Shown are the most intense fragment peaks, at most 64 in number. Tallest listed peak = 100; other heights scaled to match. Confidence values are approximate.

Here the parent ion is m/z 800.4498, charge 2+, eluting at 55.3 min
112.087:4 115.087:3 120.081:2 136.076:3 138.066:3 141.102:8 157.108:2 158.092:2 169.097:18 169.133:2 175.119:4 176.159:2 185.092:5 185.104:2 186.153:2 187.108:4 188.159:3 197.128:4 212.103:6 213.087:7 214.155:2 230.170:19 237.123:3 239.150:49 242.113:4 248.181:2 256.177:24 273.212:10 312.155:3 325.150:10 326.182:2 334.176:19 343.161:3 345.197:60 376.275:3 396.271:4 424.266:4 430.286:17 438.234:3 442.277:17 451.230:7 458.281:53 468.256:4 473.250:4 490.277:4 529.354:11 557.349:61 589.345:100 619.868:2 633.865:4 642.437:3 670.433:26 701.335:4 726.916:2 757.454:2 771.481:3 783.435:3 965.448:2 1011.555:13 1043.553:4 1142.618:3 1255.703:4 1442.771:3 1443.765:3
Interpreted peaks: 589.345 = y5 | 557.349 = b3 | 345.197 = b1 | 458.281 = b2 | 670.433 = b4 | 256.177 = VR internal | 230.170 = whole tag | 334.176 = y3 | 169.097 = PA internal | 430.286 = a2 | 1011.555 = b7 | 529.354 = a3 | 141.102 = PA-CO internal | 213.087 = PD internal | 185.092 = PD-CO internal | 473.250 = y4-NH3 | 1255.703 = y11 | 468.256 = PDVR internal | 112.087 = immonium R-NH3 | 1043.553 = y9 | 633.865 = b9 2+ | 490.277 = y4 | 424.266 = VRPA internal | 642.437 = a4 | 237.123 = y2 | 312.155 = PDV internal | 1142.618 = y10 | 120.081 = immonium F
Match: [+229.1629]-DLVIEPDVRPAF
How sure: high, 99%
Also possible: nothing close
Elemental formula: C71[13C]4H119N16[15N]O21
Mass error: -1.3 ppm
Termini: one end was not made by the enzyme

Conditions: Organism(s): Mus musculus. Recorded for this sample: strain: C57BL/6 background; material: tibialis anterior muscle; health: mixed: healthy and Duchenne muscular dystrophy models; time: 16 weeks of age; multiplexed genotypes: wild type, mdx, mdx52 (3 mice each); fraction: IEF fraction 10. The proteins had been digested by trypsin. How were the spectra acquired? On Q Exactive, using HCD.